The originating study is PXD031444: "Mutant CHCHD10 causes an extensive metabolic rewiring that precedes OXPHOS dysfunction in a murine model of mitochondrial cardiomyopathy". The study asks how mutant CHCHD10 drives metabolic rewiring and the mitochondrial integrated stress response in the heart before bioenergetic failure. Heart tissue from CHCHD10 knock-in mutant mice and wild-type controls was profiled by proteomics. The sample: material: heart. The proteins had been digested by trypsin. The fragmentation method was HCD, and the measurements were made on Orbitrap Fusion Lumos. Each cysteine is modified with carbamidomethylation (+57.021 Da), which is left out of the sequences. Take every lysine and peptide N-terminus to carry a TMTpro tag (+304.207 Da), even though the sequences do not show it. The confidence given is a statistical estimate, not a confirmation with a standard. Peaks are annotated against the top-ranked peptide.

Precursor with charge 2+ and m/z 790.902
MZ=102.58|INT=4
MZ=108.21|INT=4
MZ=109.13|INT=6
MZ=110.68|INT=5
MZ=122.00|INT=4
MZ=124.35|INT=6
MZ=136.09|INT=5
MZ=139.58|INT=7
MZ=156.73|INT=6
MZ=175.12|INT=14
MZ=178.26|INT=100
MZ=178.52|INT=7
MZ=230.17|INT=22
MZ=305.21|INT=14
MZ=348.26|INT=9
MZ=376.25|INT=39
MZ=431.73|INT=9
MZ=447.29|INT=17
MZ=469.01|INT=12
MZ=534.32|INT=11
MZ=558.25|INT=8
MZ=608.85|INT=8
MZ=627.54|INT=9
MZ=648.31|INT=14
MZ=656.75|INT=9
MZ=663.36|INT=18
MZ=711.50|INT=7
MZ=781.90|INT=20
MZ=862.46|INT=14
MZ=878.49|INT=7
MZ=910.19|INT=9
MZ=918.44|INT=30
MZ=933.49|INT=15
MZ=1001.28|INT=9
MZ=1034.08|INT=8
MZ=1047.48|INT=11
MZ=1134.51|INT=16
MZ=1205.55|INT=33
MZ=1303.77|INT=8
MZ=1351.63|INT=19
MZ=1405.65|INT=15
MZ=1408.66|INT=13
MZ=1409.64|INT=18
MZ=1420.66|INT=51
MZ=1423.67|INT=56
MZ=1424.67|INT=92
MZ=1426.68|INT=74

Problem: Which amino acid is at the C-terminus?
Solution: R, that is, arginine.

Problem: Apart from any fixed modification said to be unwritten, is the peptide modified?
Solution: None.

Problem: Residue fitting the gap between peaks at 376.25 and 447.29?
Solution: Peak-to-peak difference 71.04; matches alanine (A), residue mass 71.04.

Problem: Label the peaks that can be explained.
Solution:
| m/z | ion |
|---|---|
| 376.25 | b1 |
| 1205.55 | y12 |
| 918.44 | y9 |
| 781.90 | parent-H2O++ |
| 663.36 | b4 |
| 447.29 | b2 |
| 1134.51 | y11 |
| 933.49 | b7 |
| 175.12 | y1 |
| 305.21 | whole tag |
| 862.46 | b6 |
| 648.31 | y6 |
| 1047.48 | y10 |
| 534.32 | b3 |
| 348.26 | a1 |

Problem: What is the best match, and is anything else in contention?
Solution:
- AASEQAAANSNSR: 99%

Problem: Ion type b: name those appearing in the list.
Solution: b1, b2, b3, b4, b6 and b7.

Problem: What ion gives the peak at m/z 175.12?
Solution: m/z 175.12 represents y1, namely the last residue (R), charge 1+.

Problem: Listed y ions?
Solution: y1, y6, y9, y10, y11 and y12.

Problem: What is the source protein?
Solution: Lipase maturation factor 2 (Lmf2, Q8C3X8), residues 681 to 693.